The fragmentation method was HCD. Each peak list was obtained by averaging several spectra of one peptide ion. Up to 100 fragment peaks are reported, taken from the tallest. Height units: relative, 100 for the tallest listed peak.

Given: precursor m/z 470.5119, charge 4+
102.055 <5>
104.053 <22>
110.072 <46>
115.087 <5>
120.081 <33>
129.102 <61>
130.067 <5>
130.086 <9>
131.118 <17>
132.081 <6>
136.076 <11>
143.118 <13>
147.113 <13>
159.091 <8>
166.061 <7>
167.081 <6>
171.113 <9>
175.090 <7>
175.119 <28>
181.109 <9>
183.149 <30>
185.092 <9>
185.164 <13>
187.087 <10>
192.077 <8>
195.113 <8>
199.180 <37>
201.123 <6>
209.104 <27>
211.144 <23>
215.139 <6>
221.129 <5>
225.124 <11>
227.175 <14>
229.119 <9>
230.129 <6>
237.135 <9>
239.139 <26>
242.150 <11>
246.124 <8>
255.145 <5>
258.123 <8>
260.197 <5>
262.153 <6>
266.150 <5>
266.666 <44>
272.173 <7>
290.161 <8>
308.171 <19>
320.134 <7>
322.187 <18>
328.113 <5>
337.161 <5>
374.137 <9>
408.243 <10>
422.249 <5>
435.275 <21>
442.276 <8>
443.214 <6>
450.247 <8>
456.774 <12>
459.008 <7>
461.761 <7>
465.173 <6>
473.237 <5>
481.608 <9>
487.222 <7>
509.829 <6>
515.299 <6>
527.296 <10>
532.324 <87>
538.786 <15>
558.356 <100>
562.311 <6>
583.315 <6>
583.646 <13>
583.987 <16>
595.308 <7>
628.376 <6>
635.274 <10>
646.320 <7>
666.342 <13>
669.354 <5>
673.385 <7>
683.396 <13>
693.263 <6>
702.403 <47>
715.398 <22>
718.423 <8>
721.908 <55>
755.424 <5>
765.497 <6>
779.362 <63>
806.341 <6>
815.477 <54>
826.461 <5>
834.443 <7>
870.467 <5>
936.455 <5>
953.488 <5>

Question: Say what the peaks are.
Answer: y1 at 175.119, y2 at 322.187, y3 at 435.275, y4 at 532.324, y4^2 at 266.666, y6 at 718.423, y7 at 815.477, y7^2 at 408.243, y12^2 at 715.398, b2 at 242.150, b4 at 450.247, b8 at 936.455, y4-17 at 515.299, y12-64^2 at 683.396, b2-17 at 225.124, a4 at 422.249, QAH internal at 337.161, PEM[Oxidation] internal at 374.137, PEM[Oxidation]L internal at 487.222, Imm-E at 102.055, Imm-M at 104.053, Imm-H at 110.072, Imm-F at 120.081

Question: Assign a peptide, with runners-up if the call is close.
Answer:
1) LQAHPEM[Oxidation]LKPSVPLFR (99%)

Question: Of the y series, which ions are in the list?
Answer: y1, y2, y3, y4, y6, y7 and y12.

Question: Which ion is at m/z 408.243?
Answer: m/z 408.243 represents y7^2, namely the last 7 residues (PSVPLFR), charge 2+.

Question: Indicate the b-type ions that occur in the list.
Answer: b2, b4 and b8.